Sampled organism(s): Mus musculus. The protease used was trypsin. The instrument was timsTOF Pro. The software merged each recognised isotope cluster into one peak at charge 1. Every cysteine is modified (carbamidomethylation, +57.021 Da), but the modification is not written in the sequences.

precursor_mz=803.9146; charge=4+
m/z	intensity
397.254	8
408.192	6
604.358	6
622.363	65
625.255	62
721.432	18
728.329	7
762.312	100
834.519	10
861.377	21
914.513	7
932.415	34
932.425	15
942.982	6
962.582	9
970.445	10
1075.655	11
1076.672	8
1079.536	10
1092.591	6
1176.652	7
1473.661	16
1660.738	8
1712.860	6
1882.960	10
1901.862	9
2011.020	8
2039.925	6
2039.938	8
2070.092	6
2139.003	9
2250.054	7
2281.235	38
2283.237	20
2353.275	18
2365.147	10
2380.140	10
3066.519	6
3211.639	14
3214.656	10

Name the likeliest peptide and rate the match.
{"HGIDSDHVAPLEDSWLEHVLQLVPQHLK": "very strong"}

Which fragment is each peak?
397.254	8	y3
408.192	6	none
604.358	6	none
622.363	65	y5
625.255	62	b6
721.432	18	y6
728.329	7	b14-H2O^2+
762.312	100	b7
834.519	10	y7
861.377	21	b8
914.513	7	none
932.415	34	none
932.425	15	b9
942.982	6	none
962.582	9	y8
970.445	10	none
1075.655	11	y9
1076.672	8	none
1079.536	10	none
1092.591	6	y18^2+
1176.652	7	y20^2+
1473.661	16	b14
1660.738	8	none
1712.860	6	none
1882.960	10	none
1901.862	9	b17
2011.020	8	none
2039.925	6	none
2039.938	8	none
2070.092	6	none
2139.003	9	none
2250.054	7	none
2281.235	38	y19
2283.237	20	none
2353.275	18	none
2365.147	10	none
2380.140	10	none
3066.519	6	b27
3211.639	14	none
3214.656	10	none

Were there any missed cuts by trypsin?
Missed sites: 0.

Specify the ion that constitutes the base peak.
The m/z 762.312 peak is b7, meaning the first 7 residues (HGIDSDH), charge 1+.

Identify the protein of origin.
Dynein axonemal heavy chain 7 (Dnah7c, A0A087WR13), residues 170 to 197.

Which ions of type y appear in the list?
y3, y5, y6, y7, y8, y9, y18, y19 and y20.